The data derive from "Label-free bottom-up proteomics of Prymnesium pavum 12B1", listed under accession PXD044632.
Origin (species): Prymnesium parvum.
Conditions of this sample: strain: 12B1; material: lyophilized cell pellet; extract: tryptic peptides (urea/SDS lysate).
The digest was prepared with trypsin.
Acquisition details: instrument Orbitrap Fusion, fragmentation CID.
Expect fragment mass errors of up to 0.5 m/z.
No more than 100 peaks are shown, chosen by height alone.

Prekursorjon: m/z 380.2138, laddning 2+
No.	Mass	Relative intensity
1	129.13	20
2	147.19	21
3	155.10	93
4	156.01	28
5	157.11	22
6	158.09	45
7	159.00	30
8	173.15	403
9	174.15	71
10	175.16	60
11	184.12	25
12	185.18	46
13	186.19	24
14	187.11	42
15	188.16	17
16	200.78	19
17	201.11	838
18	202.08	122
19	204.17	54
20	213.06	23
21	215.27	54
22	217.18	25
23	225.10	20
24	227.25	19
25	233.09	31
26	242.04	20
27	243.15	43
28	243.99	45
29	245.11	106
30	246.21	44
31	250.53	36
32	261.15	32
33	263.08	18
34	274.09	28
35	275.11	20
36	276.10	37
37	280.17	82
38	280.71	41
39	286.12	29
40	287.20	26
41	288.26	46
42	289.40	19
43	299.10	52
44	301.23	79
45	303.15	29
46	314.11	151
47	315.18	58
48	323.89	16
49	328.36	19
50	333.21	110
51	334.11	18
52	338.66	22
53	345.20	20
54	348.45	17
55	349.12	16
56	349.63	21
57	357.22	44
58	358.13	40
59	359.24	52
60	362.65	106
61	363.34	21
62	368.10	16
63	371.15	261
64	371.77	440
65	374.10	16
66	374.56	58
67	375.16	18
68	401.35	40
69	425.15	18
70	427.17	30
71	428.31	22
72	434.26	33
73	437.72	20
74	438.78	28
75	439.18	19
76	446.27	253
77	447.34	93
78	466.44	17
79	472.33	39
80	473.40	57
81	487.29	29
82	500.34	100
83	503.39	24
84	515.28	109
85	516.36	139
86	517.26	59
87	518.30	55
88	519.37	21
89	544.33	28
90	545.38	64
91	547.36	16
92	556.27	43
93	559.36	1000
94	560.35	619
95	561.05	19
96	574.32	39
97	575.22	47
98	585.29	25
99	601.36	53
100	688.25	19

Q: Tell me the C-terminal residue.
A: Lysine (K)

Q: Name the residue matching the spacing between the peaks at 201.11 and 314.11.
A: Gap 113.00: leucine or isoleucine (L/I), residue mass 113.08.

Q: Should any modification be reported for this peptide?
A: Negative.

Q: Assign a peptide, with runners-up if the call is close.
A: AEILEGK (95%); else AELLEGK (5%)

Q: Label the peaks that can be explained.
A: y5 at 559.36; b2 at 201.11; a2 at 173.15; p-H2O 2+ at 371.15; y4 at 446.27; b3 at 314.11; y3 at 333.21; y4 13C at 447.34; y5 2+ at 280.17; y2 at 204.17; b5 at 556.27; y2-NH3 at 187.11; y1 at 147.19; y1-H2O at 129.13

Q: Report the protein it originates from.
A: V-SNARE coiled-coil homology domain-containing protein (AB1Y20_018651, A0AB34JQJ9), residues 48 to 54; the same sequence is also encoded elsewhere (other genes: 1).

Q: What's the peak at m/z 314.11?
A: The signal at m/z 314.11 is annotated b3: the first 3 residues (AEI), charge 1+.

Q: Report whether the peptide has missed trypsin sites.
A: No, none.

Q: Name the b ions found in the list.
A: b2, b3 and b5.